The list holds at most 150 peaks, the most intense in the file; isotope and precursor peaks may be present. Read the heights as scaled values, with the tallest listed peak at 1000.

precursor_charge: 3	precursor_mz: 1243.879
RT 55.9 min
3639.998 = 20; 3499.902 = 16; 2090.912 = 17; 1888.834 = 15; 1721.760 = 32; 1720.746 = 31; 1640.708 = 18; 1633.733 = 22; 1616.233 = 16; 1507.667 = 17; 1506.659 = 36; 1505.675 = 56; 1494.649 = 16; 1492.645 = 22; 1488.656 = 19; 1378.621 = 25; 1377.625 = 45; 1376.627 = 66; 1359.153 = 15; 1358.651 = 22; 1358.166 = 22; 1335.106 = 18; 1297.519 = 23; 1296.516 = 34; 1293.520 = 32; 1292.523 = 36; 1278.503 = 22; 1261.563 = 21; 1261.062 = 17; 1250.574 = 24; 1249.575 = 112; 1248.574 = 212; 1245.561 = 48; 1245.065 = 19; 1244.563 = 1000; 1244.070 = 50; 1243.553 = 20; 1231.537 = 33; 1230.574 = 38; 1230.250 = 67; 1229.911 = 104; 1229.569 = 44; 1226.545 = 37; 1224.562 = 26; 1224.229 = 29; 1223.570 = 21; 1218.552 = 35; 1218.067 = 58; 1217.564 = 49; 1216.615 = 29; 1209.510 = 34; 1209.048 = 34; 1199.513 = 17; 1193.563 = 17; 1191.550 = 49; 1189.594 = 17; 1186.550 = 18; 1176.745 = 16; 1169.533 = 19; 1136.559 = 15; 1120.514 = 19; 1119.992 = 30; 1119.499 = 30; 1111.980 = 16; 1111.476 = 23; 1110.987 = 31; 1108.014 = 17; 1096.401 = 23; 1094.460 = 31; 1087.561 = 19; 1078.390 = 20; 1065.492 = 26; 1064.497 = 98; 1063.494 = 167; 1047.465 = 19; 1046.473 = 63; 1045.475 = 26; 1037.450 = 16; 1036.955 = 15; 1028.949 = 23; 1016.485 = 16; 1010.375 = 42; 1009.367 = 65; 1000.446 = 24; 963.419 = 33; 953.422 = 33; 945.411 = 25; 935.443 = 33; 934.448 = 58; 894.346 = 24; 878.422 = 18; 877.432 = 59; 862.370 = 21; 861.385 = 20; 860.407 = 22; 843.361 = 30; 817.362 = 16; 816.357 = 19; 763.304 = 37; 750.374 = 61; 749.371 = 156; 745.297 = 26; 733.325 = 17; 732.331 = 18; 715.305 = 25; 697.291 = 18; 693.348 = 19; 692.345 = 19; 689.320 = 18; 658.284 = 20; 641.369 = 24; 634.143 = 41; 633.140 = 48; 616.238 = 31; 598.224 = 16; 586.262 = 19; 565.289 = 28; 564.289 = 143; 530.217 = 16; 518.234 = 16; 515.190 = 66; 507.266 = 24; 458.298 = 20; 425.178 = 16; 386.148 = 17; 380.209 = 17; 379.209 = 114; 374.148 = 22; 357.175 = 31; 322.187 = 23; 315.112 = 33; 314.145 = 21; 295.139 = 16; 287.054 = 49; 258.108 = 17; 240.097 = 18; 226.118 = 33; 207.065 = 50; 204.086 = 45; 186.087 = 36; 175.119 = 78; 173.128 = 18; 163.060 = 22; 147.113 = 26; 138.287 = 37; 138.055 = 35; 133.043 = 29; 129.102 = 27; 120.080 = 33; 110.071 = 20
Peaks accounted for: 175.12 y1, 322.19 y2, 379.21 y3, 507.27 y4, 564.29 y5, 692.35 y6, 749.37 y7, 877.43 y8, 934.45 y9, 1063.49 y10, 1191.55 y11, 1248.57 y12, 1376.63 y13, 1505.68 y14, 1633.73 y15, 1720.75 y16, 953.42 y18^2, 2090.91 y20, 1119.50 y21^2, 1217.56 y23^2, 1261.06 y24^2, 586.26 b6, 715.31 b7, 816.36 b8, 963.42 b9, 1094.46 b10, 1209.51 b11, 1296.52 b12, 1492.65 b14, 732.33 y7-NH3, 860.41 y8-NH3, 1045.48 y10-H2O, 1046.47 y10-NH3, 1231.54 y12-NH3, 1488.66 y14-NH3, 1888.83 y18-NH3, 1036.96 y20-H2O^2, 1110.99 y21-NH3^2, 1209.05 y23-NH3^2, 697.29 b7-H2O, 945.41 b9-H2O, 1278.50 b12-H2O, 173.13 a2, 186.09 internal GQ, 240.10 internal QE-H2O, 258.11 internal QE, 314.15 internal QGQ, 315.11 internal PGC[Carbamidomethyl], 386.15 internal PGC[Carbamidomethyl]A, 515.19 internal PGC[Carbamidomethyl]AE, 616.24 internal PGC[Carbamidomethyl]AET, 120.08 immonium F, 133.04 immonium C(cam), 380.21 y3 13C, 565.29 y5 13C, 750.37 y7 13C, 817.36 b8 13C, 935.44 y9 13C, 1037.45 y20-H2O^2 13C, 1064.50 y10 13C, 1065.49 y10 13C2, 1119.99 y21^2 13C, 1218.07 y23^2 13C, 1249.58 y12 13C, 1250.57 y12 13C2, 1261.56 y24^2 13C, 1297.52 b12 13C, 1377.63 y13 13C, 1378.62 y13 13C2, 1721.76 y16 13C
Possible identities:
1. VTPGC[Carbamidomethyl]AETFMDSPVFGQGQSQEQGQEGQGQGQGFR, secure
Molecular formula: C155H233N47O57S2
Explained intensity: 48%
Bond coverage: 26 of 34
Neutral mass: 3728.615 Da

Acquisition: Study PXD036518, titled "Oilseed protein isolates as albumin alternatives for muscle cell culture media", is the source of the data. The protease here was trypsin. Data were collected with HCD fragmentation on Orbitrap Exploris 480.